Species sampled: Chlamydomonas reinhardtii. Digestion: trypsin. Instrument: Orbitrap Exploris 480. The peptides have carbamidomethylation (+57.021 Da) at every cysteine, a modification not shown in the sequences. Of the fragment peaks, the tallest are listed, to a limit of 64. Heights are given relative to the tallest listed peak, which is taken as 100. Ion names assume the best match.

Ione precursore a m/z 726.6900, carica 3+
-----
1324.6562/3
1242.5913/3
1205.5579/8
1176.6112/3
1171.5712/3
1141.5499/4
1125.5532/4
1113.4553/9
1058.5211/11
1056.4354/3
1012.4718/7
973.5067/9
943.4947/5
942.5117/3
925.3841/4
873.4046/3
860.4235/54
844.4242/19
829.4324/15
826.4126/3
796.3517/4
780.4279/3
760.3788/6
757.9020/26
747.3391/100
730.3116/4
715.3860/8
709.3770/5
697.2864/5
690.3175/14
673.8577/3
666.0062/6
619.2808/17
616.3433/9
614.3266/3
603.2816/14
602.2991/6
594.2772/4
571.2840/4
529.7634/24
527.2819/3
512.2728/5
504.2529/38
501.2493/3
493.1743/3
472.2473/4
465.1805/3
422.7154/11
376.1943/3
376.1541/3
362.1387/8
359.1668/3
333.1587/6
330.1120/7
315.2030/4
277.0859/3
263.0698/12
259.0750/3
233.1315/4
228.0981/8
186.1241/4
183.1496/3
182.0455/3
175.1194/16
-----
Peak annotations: {"y1 +R": 175.1194, "y3 +NS": 376.1943, "y5 +GA": 504.2529, "y6 +D": 619.2808, "y7 +A": 690.3175, "y8 +G": 747.3391, "y9 +I": 860.4235, "y10 +I": 973.5067, "b3 +M[+15.9949]GK": 333.1587, "b5 +PA": 501.2493, "b6 +T": 602.2991, "b7 +L": 715.3860, "b8 +E": 844.4242, "b8++": 422.7154, "b9 +V": 943.4947, "b9++": 472.2473, "b10 +D": 1058.5211, "b10++": 529.7634, "b11 +M[+15.9949]": 1205.5579, "b11++": 603.2816, "y3-NH3": 359.1668, "y8-NH3": 730.3116, "y12-CH4SO": 1171.5712, "b8-CH4SO": 780.4279, "b8-H2O": 826.4126, "b11-CH4SO": 1141.5499, "b11-H2O++": 594.2772, "internal GK": 186.1241, "internal DM[+15.9949]": 263.0698, "internal VDM[+15.9949]": 362.1387, "internal DM[+15.9949]I": 376.1541, "internal PATLE": 512.2728}
Leading candidate: M[+15.9949]GKPATLEVDM[+15.9949]IIGADGANSR
Confidence: confident
Not ruled out: none
Modified residues: oxidation on M1 and oxidation on M11
Chemical formula: C89H152N26O33S2
Mass error: +1.2 ppm
Share of listed intensity explained: 71%
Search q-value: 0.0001
Source protein: Geranylgeranyl diphosphate reductase, chloroplastic (CHLRE_01g050950v5, A8HNE8)
Position in protein: 219-239
Neutral mass: 2177.048 Da